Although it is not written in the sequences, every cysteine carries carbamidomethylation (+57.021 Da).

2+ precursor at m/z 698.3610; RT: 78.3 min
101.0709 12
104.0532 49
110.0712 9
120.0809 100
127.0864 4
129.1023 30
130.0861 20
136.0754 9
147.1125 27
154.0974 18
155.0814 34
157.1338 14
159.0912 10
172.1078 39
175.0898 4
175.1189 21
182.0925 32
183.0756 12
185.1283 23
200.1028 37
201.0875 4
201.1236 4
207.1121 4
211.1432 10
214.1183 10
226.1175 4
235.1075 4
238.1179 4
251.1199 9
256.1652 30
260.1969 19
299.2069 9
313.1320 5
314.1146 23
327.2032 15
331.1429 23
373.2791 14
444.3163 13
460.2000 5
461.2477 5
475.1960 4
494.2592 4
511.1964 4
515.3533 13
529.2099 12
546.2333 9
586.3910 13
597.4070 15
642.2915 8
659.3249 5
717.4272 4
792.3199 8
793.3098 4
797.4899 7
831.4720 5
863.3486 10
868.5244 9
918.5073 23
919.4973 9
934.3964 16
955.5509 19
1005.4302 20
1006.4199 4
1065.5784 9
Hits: {"QAMFSNMAAALIK": "99%"}
Elemental formula: C61H102N16O17S2
Theoretical neutral mass: 1394.7050 Da
Precursor mass error: +1.7 ppm
Explained intensity: 72%
Backbone bonds with an ion: 11 of 12
Precursor neutral mass: 1394.707 Da
Interpreted peaks: y1 147.11 | y2 260.20 | y3 373.28 | y4 444.32 | y5 515.35 | y6 586.39 | y7 717.43 | y8 831.47 | y9 918.51 | y10 1065.58 | b2 200.10 | b3 331.14 | y1-18 129.10 | y1-17 130.09 | b2-18 182.09 | b2-17 183.08 | b3-18 313.13 | b3-17 314.11 | b4-18 460.20 | b7-18 792.32 | b8-18 863.35 | b9-18 934.40 | b10-18 1005.43 | b10-17 1006.42 | a1 101.07 | a2 172.11 | internal AL-28 157.13 | internal AL 185.13 | internal FS-28 207.11 | internal AAA 214.12 | internal FS 235.11 | internal AAL 256.17 | internal AAAL 327.20 | M immonium 104.05 | F immonium 120.08

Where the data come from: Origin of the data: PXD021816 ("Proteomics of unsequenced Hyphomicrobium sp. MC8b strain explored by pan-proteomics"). Organism(s): Hyphomicrobium sp. MC8b. The sample: strain: MC8b; material: cells; medium: mineral minimal medium; time: exponential phase; genome: PRJEB40967. Digestion: trypsin. Tandem mass spectra were obtained on Q Exactive HF.